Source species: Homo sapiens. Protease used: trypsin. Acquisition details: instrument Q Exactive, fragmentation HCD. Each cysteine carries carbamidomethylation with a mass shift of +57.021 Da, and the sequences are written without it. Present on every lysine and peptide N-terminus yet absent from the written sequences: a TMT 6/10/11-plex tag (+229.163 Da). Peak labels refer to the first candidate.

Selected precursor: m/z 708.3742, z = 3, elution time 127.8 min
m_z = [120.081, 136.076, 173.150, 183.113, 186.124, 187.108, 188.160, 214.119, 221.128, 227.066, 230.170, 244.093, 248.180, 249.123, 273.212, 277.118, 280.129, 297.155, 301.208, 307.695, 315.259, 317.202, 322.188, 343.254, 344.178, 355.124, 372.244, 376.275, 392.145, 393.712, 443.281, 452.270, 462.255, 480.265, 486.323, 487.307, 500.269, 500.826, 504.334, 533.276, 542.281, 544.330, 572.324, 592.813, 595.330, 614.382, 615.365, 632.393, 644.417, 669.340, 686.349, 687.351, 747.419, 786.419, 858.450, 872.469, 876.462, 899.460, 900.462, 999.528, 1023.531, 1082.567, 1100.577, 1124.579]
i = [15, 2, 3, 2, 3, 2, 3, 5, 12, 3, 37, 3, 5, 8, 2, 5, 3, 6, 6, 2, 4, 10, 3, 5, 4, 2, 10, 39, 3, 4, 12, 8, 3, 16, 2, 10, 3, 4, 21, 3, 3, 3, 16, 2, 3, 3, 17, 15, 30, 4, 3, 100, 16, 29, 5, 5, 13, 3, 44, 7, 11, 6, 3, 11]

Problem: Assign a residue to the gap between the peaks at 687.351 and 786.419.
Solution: For a gap of 99.068, the match is valine (V), with residue mass 99.068.

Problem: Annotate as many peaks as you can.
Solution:
  376.275 y_1 +K
  504.334 y_2 +Q
  632.393 y_3 +Q
  747.419 y_4 +D
  876.462 y_5 +E
  1023.531 y_6 +F
  1124.579 y_7 +T
  301.208 b_1 +A
  372.244 b_2 +A
  443.281 b_3 +A
  572.324 b_4 +E
  687.351 b_5 +D
  786.419 b_6 +V
  900.462 b_7 +N
  999.528 b_8 +V
  1100.577 b_9 +T
  486.323 y_2-H2O
  487.307 y_2-NH3
  614.382 y_3-H2O
  615.365 y_3-NH3
  858.450 y_5-H2O
  1082.567 b_9-H2O
  273.212 a_1
  544.330 a_4
  872.469 a_7
  186.124 int VN-CO
  214.119 int VN
  221.128 int TF-CO
  244.093 int DQ
  249.123 int TF
  277.118 int FE
  392.145 int FED
  120.081 immonium F
  230.170 cleaved tag

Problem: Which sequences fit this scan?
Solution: AAAEDVNVTFEDQQK (firm, 99%)